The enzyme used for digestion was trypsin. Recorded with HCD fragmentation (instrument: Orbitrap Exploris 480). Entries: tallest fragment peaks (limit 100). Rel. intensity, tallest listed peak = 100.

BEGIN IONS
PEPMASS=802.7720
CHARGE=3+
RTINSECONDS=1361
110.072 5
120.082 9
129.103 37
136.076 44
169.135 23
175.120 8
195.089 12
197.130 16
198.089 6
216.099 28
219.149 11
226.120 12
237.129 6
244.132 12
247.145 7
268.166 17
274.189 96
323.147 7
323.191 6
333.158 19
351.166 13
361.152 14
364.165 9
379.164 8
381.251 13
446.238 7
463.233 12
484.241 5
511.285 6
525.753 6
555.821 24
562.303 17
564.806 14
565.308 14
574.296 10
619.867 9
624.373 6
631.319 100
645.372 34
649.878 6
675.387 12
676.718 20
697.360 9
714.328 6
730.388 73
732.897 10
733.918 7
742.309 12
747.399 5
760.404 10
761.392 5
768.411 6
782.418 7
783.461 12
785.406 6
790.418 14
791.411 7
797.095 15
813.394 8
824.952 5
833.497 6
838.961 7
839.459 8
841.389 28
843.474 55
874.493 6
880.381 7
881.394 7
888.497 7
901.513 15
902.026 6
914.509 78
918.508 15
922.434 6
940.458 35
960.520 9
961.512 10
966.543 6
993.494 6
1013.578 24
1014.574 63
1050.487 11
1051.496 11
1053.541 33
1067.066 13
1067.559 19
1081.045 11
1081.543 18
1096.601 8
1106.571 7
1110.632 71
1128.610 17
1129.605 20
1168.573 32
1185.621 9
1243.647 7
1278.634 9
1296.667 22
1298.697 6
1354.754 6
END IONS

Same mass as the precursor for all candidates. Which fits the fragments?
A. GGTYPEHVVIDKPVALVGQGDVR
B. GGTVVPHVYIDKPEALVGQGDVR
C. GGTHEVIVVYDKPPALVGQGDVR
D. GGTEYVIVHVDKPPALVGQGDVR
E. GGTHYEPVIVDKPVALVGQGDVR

Answer A: GGTYPEHVVIDKPVALVGQGDVR. b and y ions matched to peaks: 28 for A, 14 for B, 14 for C, 14 for D and 24 for E.

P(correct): 99%
Peak labels: 110.072 [Imm-H], 136.076 [Imm-Y], 169.135 [internal-PV-CO], 175.120 [y_1], 197.130 [internal-PV], 198.089 [b_3-H2O], 216.099 [b_3], 244.132 [internal-DK], 268.166 [internal-PVA], 274.189 [y_2], 351.166 [a_4], 361.152 [b_4-H2O], 364.165 [internal-PEH], 379.164 [b_4], 381.251 [internal-PVAL], 446.238 [y_4], 463.233 [internal-PEHV], 555.821 [y_11²⁺], 562.303 [internal-PEHVV], 574.296 [y_5], 619.867 [y_12²⁺], 631.319 [y_6], 675.387 [internal-PEHVVI], 697.360 [b_13²⁺], 730.388 [y_7], 733.918 [y_14²⁺], 782.418 [b_15²⁺], 783.461 [y_15²⁺], 797.095 [precursor-NH3³⁺], 813.394 [a_8], 838.961 [b_16²⁺], 839.459 [b_16²⁺ M+1], 841.389 [b_8], 843.474 [y_8], 888.497 [b_17²⁺], 901.513 [y_17²⁺], 914.509 [y_9], 940.458 [b_9], 1013.578 [y_10], 1014.574 [y_19²⁺], 1053.541 [b_10], 1067.066 [b_21²⁺], 1067.559 [b_21²⁺ M+1], 1110.632 [y_11], 1168.573 [b_11], 1296.667 [b_12]